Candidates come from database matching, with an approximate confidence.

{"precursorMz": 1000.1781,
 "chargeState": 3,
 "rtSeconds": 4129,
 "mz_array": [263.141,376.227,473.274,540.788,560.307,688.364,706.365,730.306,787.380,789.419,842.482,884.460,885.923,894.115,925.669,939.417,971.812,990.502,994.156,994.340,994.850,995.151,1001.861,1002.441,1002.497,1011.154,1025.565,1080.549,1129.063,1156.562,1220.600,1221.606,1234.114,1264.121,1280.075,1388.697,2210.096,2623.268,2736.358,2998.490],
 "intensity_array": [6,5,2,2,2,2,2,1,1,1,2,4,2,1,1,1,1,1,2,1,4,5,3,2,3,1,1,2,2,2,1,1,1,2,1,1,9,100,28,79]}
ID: YVLPSQTLNSQGSSQAQETHPLLGEWK (90%)
Mods: none | Formula: C132H204N36O44 | Calculated mass: 2997.4832 Da | Explained intensity: 82% | Cleavages seen: 8 of 26 | Taxon: Homo sapiens
What each peak is: y7 at 842.482 | y9(2+) at 540.788 | y20 at 2210.096 | y24 at 2623.268 | y25 at 2736.358 | b2 at 263.141 | b3 at 376.227 | b4 at 473.274 | b5 at 560.307 | b6 at 688.364 | b7 at 789.419 | parent-H2O(3+) at 994.156 | parent at 2998.490

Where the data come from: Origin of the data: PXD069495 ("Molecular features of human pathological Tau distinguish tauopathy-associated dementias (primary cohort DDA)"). Sample: Homo sapiens. Experimental condition: material: cerebral cortex; clinical group: chronic traumatic encephalopathy; extract: sarkosyl-insoluble fraction. Peptides were generated by digestion with trypsin. Spectra from timsTOF Pro.